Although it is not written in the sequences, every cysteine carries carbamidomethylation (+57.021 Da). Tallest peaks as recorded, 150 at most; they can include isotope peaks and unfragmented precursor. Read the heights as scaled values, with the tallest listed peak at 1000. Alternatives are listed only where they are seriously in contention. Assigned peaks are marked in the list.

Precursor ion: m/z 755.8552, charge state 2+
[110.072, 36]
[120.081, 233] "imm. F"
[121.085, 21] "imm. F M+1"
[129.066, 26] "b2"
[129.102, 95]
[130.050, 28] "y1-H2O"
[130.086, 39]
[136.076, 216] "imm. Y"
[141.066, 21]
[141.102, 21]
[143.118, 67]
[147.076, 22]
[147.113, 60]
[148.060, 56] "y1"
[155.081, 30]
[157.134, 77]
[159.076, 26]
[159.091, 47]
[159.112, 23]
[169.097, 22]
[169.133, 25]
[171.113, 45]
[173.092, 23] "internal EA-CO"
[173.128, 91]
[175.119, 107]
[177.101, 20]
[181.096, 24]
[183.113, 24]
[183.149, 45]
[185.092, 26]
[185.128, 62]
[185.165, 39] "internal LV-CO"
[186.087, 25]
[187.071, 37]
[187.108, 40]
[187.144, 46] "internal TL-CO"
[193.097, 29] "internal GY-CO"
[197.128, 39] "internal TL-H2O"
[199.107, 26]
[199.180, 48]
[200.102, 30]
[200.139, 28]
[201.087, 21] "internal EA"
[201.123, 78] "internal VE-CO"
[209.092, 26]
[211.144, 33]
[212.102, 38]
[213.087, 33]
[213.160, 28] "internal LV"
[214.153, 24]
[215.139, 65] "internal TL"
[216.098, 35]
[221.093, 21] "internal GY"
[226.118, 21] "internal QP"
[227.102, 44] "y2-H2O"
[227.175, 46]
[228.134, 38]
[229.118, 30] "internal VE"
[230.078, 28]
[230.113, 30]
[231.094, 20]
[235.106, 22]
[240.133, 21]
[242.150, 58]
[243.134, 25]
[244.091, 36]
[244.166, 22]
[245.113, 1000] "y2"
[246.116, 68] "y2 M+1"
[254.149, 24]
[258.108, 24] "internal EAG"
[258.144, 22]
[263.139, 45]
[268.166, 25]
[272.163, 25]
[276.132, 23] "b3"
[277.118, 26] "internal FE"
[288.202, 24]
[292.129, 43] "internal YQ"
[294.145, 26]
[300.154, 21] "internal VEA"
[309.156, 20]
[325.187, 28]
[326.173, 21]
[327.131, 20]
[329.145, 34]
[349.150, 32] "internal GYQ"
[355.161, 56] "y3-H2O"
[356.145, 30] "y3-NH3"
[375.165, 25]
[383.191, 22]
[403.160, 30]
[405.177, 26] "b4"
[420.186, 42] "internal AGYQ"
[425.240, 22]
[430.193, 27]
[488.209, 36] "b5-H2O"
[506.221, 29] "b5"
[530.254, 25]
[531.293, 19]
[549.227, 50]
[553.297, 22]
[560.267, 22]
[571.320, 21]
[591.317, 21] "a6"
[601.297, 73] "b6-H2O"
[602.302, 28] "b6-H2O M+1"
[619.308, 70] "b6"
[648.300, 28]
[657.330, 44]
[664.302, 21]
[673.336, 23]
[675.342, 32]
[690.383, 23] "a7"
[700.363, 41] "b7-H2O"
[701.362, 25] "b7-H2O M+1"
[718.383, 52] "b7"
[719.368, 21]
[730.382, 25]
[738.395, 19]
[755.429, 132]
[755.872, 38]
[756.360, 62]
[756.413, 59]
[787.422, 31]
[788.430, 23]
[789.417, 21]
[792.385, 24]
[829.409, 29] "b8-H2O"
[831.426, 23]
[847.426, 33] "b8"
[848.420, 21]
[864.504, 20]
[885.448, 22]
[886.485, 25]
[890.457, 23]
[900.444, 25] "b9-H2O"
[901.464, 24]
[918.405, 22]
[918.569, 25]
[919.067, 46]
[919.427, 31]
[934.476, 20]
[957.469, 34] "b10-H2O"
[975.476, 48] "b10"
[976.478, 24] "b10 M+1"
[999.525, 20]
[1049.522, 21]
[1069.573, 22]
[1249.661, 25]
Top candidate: AGFETLVEAGYQPE
Certainty: confident, 99%
Chemical formula: C68H99N15O24; Error: -1.9 ppm; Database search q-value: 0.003; Measured neutral mass: 1509.696 Da; Peptide ends: one end was not made by the enzyme; Residues whose order the peaks leave open: A1-G2, A9-G10, Y11-Q12

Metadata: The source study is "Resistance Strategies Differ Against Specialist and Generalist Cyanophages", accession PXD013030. Conditions of this sample: organism: Synechococcus; treatment: cyanophage infection. The digestion used trypsin. Recorded with HCD fragmentation (instrument: Q Exactive).